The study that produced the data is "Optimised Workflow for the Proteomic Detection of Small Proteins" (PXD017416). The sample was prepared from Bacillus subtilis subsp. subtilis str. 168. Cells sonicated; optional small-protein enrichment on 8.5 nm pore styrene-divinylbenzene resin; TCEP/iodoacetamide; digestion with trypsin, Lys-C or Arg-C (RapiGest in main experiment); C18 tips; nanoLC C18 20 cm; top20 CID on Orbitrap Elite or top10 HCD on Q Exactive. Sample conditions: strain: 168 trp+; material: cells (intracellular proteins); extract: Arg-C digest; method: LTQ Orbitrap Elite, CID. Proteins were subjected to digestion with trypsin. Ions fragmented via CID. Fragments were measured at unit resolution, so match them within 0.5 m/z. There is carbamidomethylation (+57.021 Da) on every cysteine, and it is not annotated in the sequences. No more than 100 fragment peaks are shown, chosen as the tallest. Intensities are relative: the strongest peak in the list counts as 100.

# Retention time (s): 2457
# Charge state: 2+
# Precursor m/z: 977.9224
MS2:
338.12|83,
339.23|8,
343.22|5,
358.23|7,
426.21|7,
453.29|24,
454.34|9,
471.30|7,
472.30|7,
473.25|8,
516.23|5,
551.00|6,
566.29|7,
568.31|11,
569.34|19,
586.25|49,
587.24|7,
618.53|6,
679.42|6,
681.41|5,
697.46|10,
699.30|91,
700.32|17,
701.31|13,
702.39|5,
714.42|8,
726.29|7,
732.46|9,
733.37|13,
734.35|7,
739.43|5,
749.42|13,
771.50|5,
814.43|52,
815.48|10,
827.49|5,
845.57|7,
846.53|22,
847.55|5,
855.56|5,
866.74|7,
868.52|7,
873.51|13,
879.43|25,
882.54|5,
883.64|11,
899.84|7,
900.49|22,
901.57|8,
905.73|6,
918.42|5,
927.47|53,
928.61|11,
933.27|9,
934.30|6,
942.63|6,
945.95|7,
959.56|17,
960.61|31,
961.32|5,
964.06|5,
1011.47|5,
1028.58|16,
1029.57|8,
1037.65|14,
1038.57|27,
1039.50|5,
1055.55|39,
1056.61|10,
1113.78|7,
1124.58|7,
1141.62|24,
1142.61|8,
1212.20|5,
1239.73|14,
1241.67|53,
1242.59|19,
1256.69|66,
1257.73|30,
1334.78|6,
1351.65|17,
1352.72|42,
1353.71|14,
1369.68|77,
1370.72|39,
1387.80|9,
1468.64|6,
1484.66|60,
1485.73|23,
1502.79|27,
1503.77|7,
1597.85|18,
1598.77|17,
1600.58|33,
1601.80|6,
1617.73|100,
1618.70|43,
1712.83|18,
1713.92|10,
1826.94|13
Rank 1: KNDIDQWQLDMDDYR - probable, 90%
Theoretical neutral mass: 1953.8527 Da; Backbone bonds with an ion: 13 of 14; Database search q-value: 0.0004; From protein: Uncharacterized lipoprotein YcdA (ycdA, O34538); Residues: 329-343; Residues the ladder does not order: Y14-R15
Fragment annotation:
338.12	y2
699.30	y5
814.43	y6
927.47	y7
1055.55	y8
1241.67	y9
1369.68	y10
1484.66	y11
1597.85	y12
1712.83	y13
1826.94	y14
358.23	b3
471.30	b4
586.25	b5
714.42	b6
900.49	b7
1028.58	b8
1141.62	b9
1256.69	b10
1387.80	b11
1502.79	b12
1617.73	b13
681.41	y5-H2O
1038.57	y8-NH3
1351.65	y10-H2O
569.34	b5-NH3
697.46	b6-NH3
882.54	b7-H2O
1011.47	b8-NH3
1124.58	b9-NH3
1239.73	b10-NH3
453.29	y3 or b4-H2O
568.31	y4 or b5-H2O
587.24	b5 isotope
700.32	y5 isotope
815.48	y6 isotope
901.57	b7 isotope
928.61	y7 isotope
1029.57	b8 isotope
1039.50	y8-NH3 isotope
1056.61	y8 isotope
1142.61	b9 isotope
1242.59	y9 isotope
1257.73	b10 isotope
1370.72	y10 isotope
1503.77	b12 isotope
1598.77	y12 isotope
1618.70	b13 isotope
1713.92	y13 isotope